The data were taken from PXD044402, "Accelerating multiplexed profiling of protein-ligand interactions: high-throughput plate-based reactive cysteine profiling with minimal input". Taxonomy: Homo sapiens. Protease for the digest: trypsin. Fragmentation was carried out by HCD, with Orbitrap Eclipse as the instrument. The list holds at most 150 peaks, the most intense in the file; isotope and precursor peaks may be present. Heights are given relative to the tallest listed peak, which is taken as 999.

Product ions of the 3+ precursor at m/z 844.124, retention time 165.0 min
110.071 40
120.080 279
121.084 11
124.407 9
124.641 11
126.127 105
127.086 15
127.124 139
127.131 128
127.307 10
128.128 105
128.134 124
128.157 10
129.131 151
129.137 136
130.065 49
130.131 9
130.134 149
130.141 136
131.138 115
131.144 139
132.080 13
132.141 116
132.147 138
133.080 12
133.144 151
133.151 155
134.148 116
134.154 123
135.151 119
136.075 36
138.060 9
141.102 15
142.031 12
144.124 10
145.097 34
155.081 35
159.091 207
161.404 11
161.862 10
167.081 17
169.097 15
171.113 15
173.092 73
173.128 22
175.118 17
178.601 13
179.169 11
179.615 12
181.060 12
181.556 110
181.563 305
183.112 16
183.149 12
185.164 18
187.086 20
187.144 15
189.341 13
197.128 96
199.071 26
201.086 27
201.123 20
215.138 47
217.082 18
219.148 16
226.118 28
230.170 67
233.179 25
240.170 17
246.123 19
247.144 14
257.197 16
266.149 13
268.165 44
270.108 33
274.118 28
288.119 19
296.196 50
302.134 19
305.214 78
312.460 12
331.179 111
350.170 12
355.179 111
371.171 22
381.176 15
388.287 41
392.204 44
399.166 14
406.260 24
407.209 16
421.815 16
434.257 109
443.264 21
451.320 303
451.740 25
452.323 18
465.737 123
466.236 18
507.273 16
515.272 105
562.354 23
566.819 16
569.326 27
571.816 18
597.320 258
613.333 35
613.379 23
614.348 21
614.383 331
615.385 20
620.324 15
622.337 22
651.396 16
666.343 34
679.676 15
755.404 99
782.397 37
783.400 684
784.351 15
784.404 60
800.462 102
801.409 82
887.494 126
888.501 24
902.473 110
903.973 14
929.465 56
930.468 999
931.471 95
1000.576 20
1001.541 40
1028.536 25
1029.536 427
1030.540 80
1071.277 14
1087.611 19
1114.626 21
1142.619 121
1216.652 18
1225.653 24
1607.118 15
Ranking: {"(+304.21)-EYWFVLTAESLSWYK(+304.21)": 0.99}
Elemental formula: C111[13C]14H178N20[15N]4O31 | Protein: Dynamin-2 (DNM2, P50570) | Organism: Homo sapiens | Neutral mass: 2529.350 Da
What each peak is: imm. F 120.080, imm. F M+1 121.084, reporter ion 126.127, reporter ion 127.124, reporter ion 127.131, reporter ion 128.128, reporter ion 128.134, reporter ion 129.131, reporter ion 129.137, reporter ion 130.131, reporter ion 130.134, reporter ion 130.141, reporter ion 131.138, reporter ion 131.144, reporter ion 132.141, reporter ion 132.147, reporter ion 133.144, reporter ion 133.151, reporter ion 134.148, reporter ion 134.154, reporter ion 135.151, imm. Y 136.075, internal TA-CO 145.097, internal TA-H2O 155.081, imm. W 159.091, internal TA 173.092, internal SL-CO 173.128, internal SL-H2O 183.112, internal LT-CO 187.144, internal LT-H2O 197.128, internal ES-H2O 199.071, internal AE 201.086, internal SL 201.123, internal LT 215.138, internal ES 217.082, internal FV-CO 219.148, internal SW-CO 246.123, internal FV 247.144, internal AES-H2O 270.108, internal SW 274.118, internal AES 288.119, internal TAE 302.134, cleaved tag 305.214, a1 406.260, b1 434.257, y1 451.320, y1 M+1 452.323, a2 569.326, b2 597.320, y2 614.383, y2 M+1 615.385, a3 755.404, b3 783.400, b3 M+1 784.404, y3 800.462, y4 887.494, y4 M+1 888.501, a4 902.473, b4 930.468, b4 M+1 931.471, y5 1000.576, a5 1001.541, b5 1029.536, b5 M+1 1030.540, y6 1087.611, a6 1114.626, b6 1142.619, y7 1216.652, b7-H2O 1225.653